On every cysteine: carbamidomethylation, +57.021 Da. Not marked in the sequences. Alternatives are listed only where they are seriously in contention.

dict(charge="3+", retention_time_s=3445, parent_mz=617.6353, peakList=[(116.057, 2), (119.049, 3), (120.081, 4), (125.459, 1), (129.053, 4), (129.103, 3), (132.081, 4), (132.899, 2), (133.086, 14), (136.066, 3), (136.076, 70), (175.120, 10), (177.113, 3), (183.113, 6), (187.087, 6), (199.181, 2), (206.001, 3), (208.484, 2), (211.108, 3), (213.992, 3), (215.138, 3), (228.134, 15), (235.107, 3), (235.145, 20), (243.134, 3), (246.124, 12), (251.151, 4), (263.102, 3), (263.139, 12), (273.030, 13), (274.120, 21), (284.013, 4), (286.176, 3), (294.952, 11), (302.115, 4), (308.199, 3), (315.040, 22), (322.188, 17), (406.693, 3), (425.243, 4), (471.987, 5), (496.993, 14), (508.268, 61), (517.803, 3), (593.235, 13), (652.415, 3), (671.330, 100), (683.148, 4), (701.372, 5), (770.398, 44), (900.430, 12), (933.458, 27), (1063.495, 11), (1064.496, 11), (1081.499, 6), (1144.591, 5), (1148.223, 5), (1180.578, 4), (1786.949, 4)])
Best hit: SWYSSPPLYVYWFR, probability 0.99
Molecular formula: C94H119N19O21
Mass error: +0.7 ppm
Cleavages seen: 7 of 13
Neutral mass: 1849.884 Da
Labelled peaks: 175.12 (y_1 +R) | 322.19 (y_2 +F) | 508.27 (y_3 +W) | 671.33 (y_4 +Y) | 770.40 (y_5 +V) | 933.46 (y_6 +Y) | 274.12 (b_2 +SW) | 1081.50 (b_9) | 1180.58 (b_10 +V) | 593.24 (b_5-H2O) | 900.43 (b_8-H2O) | 1063.50 (b_9-H2O) | 246.12 (a_2) | 235.15 (internal-YV-CO) | 263.14 (internal-YV) | 308.20 (internal-PPL) | 120.08 (Imm-F) | 136.08 (Imm-Y) | 1064.50 (b_9-H2O isotope)

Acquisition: Sampled organism(s): Homo sapiens. Cleavage enzyme: trypsin. Fragmentation type: HCD.